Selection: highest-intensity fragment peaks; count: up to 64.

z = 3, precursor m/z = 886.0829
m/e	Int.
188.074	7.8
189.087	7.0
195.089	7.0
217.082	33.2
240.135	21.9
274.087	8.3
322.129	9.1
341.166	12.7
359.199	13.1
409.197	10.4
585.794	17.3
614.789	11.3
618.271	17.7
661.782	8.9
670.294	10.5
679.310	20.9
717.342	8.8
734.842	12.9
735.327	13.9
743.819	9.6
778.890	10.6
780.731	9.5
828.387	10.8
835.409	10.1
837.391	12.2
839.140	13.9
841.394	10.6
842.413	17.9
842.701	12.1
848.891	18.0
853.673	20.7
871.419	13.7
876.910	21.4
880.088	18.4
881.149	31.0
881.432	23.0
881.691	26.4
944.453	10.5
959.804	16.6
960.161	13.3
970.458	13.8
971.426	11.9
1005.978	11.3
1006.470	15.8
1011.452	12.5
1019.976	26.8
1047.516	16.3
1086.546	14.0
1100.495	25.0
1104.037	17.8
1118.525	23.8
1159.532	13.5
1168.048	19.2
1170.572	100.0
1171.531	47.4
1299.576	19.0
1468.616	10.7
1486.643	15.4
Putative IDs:
#1 EKTPKDESANQEEPEARVPAQSES (confidence 90%)
Formula: C108H174N32O46
Calculated mass: 2655.2260 Da
Precursor mass error: +0.3 ppm
Explained intensity: 42%
Bond coverage: 9 of 23
Organism: Homo sapiens
Residues the ladder does not order: E1-T3, P4-S8, A9-Q11, P14-R17, P19-A20, S22-S24
Annotation: 1170.572 [y11], 217.082 [y2-H2O], 1019.976 [b18++], 240.135 [b2-H2O], 679.310 [b12++], 1168.048 [b21++], 880.088 [p-H2O+++], 1104.037 [b20++], 618.271 [y6], 585.794 [y11++], 1486.643 [b13], 735.327 [b13-NH3++], 970.458 [b17++], 871.419 [y16++], 1159.532 [b21-NH3++], 359.199 [b3], 734.842 [b13-H2O++], 614.789 [b11++], 322.129 [y3], 717.342 [y7]

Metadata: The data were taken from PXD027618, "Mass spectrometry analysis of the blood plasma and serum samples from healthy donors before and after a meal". The material is from Homo sapiens. Recorded for this sample: material: blood serum; clinical group: healthy; extract: endogenous peptides (below 10 kDa ultrafiltrate, C18 desalted). These are peptides measured without any protease digest. The experiment used Q Exactive HF as its mass spectrometer.